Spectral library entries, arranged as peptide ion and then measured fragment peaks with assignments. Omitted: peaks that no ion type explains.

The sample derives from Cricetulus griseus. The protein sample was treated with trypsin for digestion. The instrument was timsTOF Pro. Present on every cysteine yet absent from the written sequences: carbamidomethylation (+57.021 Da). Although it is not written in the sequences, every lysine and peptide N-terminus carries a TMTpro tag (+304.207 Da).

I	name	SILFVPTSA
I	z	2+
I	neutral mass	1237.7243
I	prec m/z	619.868
m/z, intensidad, asignación
120.082, 72, imm F
177.089, 22, y2
278.139, 3, y3
305.214, 5, whole tag
364.254, 6, a1
375.188, 11, y4
392.245, 20, b1
477.336, 6, a2
487.318, 7, b2-H2O
505.329, 58, b2
590.417, 15, a3
737.483, 32, a4
765.481, 100, b4
836.553, 11, a5
864.551, 24, b5
Estimated probability: 99%

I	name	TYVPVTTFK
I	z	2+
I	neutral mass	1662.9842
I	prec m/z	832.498
m/z, intensidad, asignación
136.078, 3, imm Y
305.215, 1, whole tag
406.263, 2, b1
451.318, 2, y1
569.321, 6, b2
598.388, 2, y2
640.395, 3, a3
668.390, 13, b3
699.439, 2, y3
800.479, 3, y4
864.511, 2, b5
965.564, 1, b6
996.601, 15, y6
1663.984, 100, precursor
Estimated probability: 99%

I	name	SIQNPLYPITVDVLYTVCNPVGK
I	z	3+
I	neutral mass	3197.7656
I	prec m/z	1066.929
m/z, intensidad, asignación
136.077, 29, imm Y
211.142, 7, internal PL
451.320, 5, y1
508.335, 26, y2
526.287, 29, internal PITVD
607.402, 5, y3
625.354, 15, internal PITVDV
633.390, 11, b3
704.460, 68, y4
727.897, 4, y10²⁺
747.425, 36, b4
818.505, 20, y5
844.476, 21, b5
957.560, 29, b6
978.537, 39, y6
1077.603, 8, y7
1092.642, 4, a7
1120.633, 100, b7
1217.682, 7, b8
1323.706, 5, y9-H2O
1341.704, 5, y9
1413.798, 10, b10-H2O
1512.867, 18, b11-H2O
1744.979, 25, b13
1858.072, 13, b14
Estimated probability: 99%

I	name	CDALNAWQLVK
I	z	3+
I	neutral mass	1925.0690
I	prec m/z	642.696
m/z, intensidad, asignación
159.093, 100, imm W
451.318, 43, y1
550.389, 23, y2
580.270, 33, b2
651.307, 47, b3
663.472, 20, y3
736.396, 12, a4
764.391, 47, b4
773.516, 4, y4-H2O
774.504, 8, y4-NH3
791.525, 16, y4
850.435, 4, a5
878.435, 30, b5
949.470, 40, b6
1135.548, 13, b7
Estimated probability: 99%